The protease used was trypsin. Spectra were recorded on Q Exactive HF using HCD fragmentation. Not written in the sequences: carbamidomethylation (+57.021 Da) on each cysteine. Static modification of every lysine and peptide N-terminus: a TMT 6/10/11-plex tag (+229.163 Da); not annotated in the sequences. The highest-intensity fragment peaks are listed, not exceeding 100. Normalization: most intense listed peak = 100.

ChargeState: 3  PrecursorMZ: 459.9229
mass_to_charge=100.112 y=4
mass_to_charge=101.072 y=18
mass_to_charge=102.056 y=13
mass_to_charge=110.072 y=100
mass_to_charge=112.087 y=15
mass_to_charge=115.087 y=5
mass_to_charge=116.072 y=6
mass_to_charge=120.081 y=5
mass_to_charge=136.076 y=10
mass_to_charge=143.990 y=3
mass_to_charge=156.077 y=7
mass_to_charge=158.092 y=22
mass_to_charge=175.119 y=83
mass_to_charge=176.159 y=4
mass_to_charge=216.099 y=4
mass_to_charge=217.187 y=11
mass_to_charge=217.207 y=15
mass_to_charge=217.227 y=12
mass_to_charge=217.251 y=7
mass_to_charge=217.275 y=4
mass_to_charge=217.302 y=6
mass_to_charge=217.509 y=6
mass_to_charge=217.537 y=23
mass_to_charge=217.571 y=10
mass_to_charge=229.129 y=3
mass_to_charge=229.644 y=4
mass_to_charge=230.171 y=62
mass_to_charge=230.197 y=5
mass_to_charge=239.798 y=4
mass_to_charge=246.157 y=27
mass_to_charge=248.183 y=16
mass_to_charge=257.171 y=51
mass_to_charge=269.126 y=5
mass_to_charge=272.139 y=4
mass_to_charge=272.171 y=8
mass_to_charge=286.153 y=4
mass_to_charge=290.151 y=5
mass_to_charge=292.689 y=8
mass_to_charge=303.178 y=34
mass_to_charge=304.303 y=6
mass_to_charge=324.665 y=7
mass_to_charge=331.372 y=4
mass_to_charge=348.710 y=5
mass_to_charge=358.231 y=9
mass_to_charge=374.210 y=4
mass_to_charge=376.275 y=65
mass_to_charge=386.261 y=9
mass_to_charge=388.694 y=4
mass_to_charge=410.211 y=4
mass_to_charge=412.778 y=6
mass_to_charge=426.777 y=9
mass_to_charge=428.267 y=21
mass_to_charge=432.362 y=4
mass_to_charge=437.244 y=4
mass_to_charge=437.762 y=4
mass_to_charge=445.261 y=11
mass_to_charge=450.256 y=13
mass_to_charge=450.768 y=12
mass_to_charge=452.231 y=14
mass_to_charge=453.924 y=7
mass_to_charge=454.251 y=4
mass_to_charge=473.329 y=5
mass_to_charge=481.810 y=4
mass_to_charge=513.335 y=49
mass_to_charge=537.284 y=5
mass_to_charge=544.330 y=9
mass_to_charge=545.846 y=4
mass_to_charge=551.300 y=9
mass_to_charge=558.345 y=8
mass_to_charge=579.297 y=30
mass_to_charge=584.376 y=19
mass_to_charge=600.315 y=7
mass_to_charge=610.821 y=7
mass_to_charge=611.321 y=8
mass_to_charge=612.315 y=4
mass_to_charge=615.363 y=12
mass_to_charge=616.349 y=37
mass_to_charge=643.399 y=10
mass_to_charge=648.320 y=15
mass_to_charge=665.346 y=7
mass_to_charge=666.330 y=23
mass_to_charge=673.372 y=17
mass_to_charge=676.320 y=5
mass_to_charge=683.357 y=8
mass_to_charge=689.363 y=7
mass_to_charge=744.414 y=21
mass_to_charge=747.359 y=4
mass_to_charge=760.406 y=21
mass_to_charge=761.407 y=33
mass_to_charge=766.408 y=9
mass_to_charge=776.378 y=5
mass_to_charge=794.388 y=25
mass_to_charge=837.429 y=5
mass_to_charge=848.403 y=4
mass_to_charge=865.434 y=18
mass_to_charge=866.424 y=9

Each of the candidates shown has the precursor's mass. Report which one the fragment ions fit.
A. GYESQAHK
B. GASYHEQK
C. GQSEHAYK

The answer is A.

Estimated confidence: 99%
Marked peaks:
101.072  Q immonium
102.056  E immonium
110.072  H immonium
136.076  Y immonium
230.171  intact tag
257.171  y2(2+)
292.689  y3(2+)
376.275  y1
450.256  b2
453.924  prec-H2O(3+)
454.251  prec-NH3(3+)
513.335  y2
537.284  y7-H2O(2+)
551.300  a3
579.297  b3
584.376  y3
648.320  b4-H2O
666.330  b4
776.378  b5-H2O
794.388  b5
848.403  b6-NH3